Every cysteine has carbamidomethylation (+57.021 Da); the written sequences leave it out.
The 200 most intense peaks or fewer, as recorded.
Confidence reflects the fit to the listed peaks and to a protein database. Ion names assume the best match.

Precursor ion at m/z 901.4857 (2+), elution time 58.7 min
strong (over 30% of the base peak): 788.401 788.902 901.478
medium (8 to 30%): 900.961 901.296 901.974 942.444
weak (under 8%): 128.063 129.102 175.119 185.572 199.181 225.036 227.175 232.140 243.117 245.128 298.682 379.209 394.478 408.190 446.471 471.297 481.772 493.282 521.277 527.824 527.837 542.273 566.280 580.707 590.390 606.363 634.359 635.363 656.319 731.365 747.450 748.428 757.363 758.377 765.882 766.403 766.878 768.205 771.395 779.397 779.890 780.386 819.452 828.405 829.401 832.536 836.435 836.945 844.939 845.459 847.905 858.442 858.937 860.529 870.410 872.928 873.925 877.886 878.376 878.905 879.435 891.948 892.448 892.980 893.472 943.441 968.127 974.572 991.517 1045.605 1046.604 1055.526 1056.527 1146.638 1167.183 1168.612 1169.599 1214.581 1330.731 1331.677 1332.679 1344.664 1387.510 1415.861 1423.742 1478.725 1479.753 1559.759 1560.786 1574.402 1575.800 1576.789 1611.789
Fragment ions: y1 +R = 175.119, y2 +G = 232.140, y3 +F = 379.209, y4 +Y = 542.273, y5 +N = 656.319, y6 +T = 757.363, y7 +A = 828.405, y8 +N = 942.444, y9 +L = 1055.526, y10 +I = 1168.612, y11 +Y = 1331.677, y13 +PF = 1575.800, y13^2 = 788.401, y14^2 +I = 844.939, b2 +II = 227.175, b4 +PF = 471.297, b5 +Y = 634.359, b6 +I = 747.450, b7 +L = 860.529, b8 +N = 974.572, b9 +A = 1045.605, y12-17^2 = 731.365, y13-18^2 = 779.397, y13-17^2 = 779.890, y14-17^2 = 836.435, a2 = 199.181, a5 = 606.363, a7 = 832.536, parent-17^2 = 892.980, int. PF = 245.128, int. PFY = 408.190, int. IPFY = 521.277, b5+i = 635.363, y13-17^2+i = 780.386, y13^2+i = 788.902, y7+i = 829.401, y8+i = 943.441, b9+i = 1046.604, y9+i = 1056.527, y11+i = 1332.679
Peptide: IIPFYILNATNYFGR (confidence 99%)
PTMs: none
Molecular formula: C88H128N20O21
Backbone bonds with an ion: 13 of 14
Order not shown by the fragments: P3-F4

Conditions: The sample: run type: standard. These are HCD spectra. The peptides are synthetic standards.